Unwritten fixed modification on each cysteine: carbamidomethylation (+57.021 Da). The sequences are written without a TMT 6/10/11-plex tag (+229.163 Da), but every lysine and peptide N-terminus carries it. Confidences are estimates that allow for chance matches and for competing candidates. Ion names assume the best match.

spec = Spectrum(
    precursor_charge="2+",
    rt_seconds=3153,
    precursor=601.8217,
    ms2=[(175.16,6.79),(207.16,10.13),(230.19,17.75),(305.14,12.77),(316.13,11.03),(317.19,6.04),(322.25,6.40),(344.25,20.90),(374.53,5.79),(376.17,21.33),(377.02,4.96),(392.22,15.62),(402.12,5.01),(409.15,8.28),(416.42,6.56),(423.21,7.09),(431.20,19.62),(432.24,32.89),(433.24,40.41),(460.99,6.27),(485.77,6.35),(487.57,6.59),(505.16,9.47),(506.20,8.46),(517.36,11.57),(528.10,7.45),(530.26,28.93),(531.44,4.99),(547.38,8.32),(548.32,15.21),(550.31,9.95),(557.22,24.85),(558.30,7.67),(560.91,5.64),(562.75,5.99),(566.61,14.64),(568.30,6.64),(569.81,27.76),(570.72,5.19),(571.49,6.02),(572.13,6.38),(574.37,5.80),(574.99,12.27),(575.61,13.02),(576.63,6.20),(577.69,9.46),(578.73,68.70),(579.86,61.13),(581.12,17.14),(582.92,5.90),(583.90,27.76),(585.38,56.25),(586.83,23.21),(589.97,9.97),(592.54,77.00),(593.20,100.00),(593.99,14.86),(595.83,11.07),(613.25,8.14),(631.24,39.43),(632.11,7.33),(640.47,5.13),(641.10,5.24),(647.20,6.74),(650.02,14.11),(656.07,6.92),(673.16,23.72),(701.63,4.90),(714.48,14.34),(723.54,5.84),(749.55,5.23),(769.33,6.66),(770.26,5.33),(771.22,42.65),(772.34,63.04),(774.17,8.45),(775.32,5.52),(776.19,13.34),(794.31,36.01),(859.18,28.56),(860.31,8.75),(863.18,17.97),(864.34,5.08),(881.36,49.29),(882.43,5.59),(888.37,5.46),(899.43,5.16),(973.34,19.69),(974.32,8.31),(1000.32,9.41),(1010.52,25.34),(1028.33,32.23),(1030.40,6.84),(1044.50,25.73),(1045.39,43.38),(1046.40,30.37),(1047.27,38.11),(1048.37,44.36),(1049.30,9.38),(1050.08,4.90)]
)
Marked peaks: 409.15 [y3], 572.13 [y4], 673.16 [y5], 772.34 [y6], 859.18 [y7], 344.25 [b1], 431.20 [b2], 530.26 [b3], 631.24 [b4], 794.31 [b5], 881.36 [b6], 1028.33 [b7], 613.25 [b4-H2O], 316.13 [a1], 592.54 [precursor-H2O++], 531.44 [b3 M+1], 632.11 [b4 M+1], 860.31 [y7 M+1], 882.43 [b6 M+1]
Best candidate: NSVTYSFR
Match confidence: 0.99
Elemental formula: C51[13C]4H84N13[15N]O16
Calculated mass: 1201.6294 Da
Precursor error: -0.5 ppm
Explained intensity: 27%
Cleavages seen: 7 of 7
Protein match: IQ motif and SEC7 domain-containing protein 1 (Iqsec1, Q8R0S2)
Position in protein: 794-801
Stretches of unproven order: none

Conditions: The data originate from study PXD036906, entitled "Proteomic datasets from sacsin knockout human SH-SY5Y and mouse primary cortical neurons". In terms of species, the sample is from Mus musculus. The protein sample was treated with trypsin for digestion. Fragmentation technique: CID. MS2 resolution: low (0.5 m/z tolerance).